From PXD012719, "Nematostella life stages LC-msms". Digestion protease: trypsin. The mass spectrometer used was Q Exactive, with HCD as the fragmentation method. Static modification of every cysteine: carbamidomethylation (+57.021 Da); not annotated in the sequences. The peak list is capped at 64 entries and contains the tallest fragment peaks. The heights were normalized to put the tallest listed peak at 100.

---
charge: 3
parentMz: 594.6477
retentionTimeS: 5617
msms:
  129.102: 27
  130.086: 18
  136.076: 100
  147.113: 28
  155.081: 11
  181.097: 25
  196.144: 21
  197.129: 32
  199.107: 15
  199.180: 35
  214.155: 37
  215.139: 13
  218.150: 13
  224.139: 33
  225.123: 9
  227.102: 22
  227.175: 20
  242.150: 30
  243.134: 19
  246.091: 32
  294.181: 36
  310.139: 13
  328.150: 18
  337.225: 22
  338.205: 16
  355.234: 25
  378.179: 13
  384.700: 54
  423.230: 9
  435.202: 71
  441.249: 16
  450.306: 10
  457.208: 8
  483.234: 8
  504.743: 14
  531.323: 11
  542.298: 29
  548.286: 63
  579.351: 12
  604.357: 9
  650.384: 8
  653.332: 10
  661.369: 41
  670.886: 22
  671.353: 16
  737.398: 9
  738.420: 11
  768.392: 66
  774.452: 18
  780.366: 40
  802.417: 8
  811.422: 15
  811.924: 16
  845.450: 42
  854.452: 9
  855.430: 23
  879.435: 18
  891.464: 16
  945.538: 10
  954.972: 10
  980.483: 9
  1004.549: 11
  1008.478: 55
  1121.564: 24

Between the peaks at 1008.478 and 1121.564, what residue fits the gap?
The spacing of 113.086 matches leucine or isoleucine (L/I), whose residue mass is 113.084.

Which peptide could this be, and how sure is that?
- YYRPAEVELLLGCAK (99%)

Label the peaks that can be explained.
[(129.102, "y1-H2O"), (130.086, "y1-NH3"), (136.076, "imm. Y"), (147.113, "y1"), (218.150, "y2"), (378.179, "y3"), (435.202, "y4"), (483.234, "b3"), (504.743, "b8 2+"), (548.286, "y5"), (661.369, "y6"), (774.452, "y7"), (780.366, "b6"), (879.435, "b7"), (891.464, "precursor 2+"), (980.483, "a8"), (1008.478, "b8"), (1121.564, "b9")]

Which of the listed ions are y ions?
y1, y2, y3, y4, y5, y6 and y7.

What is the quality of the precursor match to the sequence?
Computed m/z 594.6467, giving +1.7 ppm error.